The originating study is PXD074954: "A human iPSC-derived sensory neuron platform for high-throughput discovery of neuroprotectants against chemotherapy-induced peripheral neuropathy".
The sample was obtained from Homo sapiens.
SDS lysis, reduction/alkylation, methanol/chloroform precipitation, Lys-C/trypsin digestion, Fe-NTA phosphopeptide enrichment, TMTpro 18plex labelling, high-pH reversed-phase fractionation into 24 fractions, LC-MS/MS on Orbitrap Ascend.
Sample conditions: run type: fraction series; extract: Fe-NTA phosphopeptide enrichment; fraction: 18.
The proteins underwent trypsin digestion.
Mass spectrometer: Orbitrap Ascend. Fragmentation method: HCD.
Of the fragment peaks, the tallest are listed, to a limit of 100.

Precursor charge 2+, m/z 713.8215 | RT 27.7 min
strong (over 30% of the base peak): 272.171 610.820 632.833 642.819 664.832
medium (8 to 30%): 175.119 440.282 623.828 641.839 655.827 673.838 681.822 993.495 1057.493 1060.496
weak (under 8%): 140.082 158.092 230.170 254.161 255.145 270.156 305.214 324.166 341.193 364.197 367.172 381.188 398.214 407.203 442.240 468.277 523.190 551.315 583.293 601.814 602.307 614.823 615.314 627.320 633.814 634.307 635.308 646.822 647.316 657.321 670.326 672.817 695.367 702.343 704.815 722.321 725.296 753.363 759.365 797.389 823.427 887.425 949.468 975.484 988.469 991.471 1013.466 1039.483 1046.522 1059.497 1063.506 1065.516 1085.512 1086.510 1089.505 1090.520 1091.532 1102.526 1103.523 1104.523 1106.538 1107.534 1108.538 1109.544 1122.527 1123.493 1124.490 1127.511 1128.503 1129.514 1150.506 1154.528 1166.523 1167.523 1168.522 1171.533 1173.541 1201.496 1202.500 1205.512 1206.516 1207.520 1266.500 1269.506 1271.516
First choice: [+304.2071]-YM[+15.9949]SGQTS[+79.9663]PR (firm)
Modifications: a TMTpro tag on the N-terminus, oxidation on M2 and phosphorylation on S7 | Formula: C50[13C]7H93N14[15N]2O22PS | Backbone bonds with an ion: 8 of 8 | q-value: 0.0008 | Protein: Rab5 GDP/GTP exchange factor (RABGEF1, Q9UJ41) | Residues: 384-392 | Residues the ladder does not order: none
Fragment assignments:
| m/z | ion |
|---|---|
| 175.119 | y1 |
| 272.171 | y2 |
| 725.296 | y6 |
| 468.277 | b1 |
| 615.314 | b2 |
| 702.343 | b3 |
| 759.365 | b4 |
| 887.425 | b5 |
| 988.469 | b6 |
| 158.092 | y1-NH3 |
| 254.161 | y2-H2O |
| 255.145 | y2-NH3 |
| 341.193 | y3-H3PO4 |
| 442.240 | y4-H3PO4 |
| 523.190 | y4-NH3 |
| 627.320 | y6-H3PO4 |
| 551.315 | b2-CH4SO |
| 695.367 | b4-CH4SO |
| 823.427 | b5-CH4SO |
| 1057.493 | b7-H3PO4 |
| 440.282 | a1 |
| 664.832 | p-H3PO4++ |
| 681.822 | p-CH4SO++ |
| 704.815 | p-H2O++ |
| 305.214 | whole tag |